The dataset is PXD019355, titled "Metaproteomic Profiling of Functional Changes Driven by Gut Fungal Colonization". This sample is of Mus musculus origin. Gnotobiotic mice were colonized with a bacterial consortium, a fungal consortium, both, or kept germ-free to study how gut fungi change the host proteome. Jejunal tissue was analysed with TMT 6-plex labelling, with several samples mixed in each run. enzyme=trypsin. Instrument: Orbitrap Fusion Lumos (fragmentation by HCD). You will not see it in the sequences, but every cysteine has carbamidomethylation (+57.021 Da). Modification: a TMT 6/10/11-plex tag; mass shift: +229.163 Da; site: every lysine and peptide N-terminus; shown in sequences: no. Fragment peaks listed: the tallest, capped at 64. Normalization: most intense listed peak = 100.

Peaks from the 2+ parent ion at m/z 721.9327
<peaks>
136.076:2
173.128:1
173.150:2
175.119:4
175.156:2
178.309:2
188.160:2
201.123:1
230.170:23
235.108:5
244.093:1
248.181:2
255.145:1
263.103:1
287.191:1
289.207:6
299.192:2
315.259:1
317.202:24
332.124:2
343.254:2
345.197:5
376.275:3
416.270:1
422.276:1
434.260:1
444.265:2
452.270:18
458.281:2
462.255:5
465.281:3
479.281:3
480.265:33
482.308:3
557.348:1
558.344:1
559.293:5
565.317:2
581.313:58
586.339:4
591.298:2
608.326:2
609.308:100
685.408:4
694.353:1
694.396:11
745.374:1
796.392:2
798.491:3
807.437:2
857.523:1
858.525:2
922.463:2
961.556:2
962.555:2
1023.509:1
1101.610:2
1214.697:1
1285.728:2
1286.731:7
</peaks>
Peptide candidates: {"LNEVLYPPLR": "90%"}
Modifications: only the fixed ones; Precursor error: +0.9 ppm; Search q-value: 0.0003; Organism: Mus musculus; Order not fixed by the main ion series: N2-E3, P7-L9
Marked peaks: immonium Y at 136.076 | y1 at 175.119 | tag ion at 230.170 | a1 at 315.259 | b1 at 343.254 | y4-NH3 at 465.281 | y4 at 482.308 | a3 at 558.344 | b3 at 586.339 | b4 at 685.408 | b5 at 798.491 | y7 at 857.523 | b6 at 961.556